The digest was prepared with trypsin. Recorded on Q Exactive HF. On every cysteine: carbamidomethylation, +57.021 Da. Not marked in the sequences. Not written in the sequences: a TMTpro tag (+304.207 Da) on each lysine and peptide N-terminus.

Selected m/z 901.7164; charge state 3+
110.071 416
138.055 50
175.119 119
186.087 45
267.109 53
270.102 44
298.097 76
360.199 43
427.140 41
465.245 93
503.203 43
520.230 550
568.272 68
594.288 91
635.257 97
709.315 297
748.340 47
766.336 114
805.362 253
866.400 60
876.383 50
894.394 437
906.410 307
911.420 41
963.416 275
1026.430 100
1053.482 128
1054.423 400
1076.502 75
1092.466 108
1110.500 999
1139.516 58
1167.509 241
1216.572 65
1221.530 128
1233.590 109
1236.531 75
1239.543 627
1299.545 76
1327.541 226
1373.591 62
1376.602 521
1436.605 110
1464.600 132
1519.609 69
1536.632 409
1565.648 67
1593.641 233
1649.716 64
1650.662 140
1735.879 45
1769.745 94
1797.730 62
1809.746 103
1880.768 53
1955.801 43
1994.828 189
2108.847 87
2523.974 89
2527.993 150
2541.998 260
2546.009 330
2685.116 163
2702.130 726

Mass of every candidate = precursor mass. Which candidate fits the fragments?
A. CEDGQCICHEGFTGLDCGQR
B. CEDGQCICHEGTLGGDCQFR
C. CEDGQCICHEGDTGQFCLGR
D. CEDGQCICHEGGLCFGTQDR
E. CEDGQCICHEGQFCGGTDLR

A = CEDGQCICHEGFTGLDCGQR. Number of matched b and y ions: 29 for A, 20 for B, 21 for C, 20 for D and 21 for E.

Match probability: 0.99
Assignments: 110.07 is imm. H, 175.12 is y1, 186.09 is GQ internal, 267.11 is HE internal, 270.10 is CH-CO internal, 298.10 is CH internal, 360.20 is y3, 427.14 is CHE internal, 465.25 is b1, 503.20 is y4-NH3, 520.23 is y4, 594.29 is b2, 635.26 is y5, 709.32 is b3, 748.34 is y6, 766.34 is b4, 805.36 is y7, 866.40 is a5, 876.38 is b5-H2O, 894.39 is b5, 906.41 is y8, 1026.43 is b15-NH3(2+), 1053.48 is y9, 1054.42 is b6, 1092.47 is b16(2+), 1110.50 is y10, 1139.52 is a7, 1167.51 is b7, 1221.53 is y11-H2O, 1239.54 is y11, 1299.55 is a8, 1327.54 is b8, 1376.60 is y12, 1436.61 is a9, 1464.60 is b9, 1519.61 is y13-NH3, 1536.63 is y13, 1565.65 is a10, 1593.64 is b10, 1649.72 is y14, 1650.66 is b11, 1769.75 is a12, 1797.73 is b12, 1809.75 is y15, 1880.77 is b13-H2O, 1955.80 is b14, 1994.83 is y17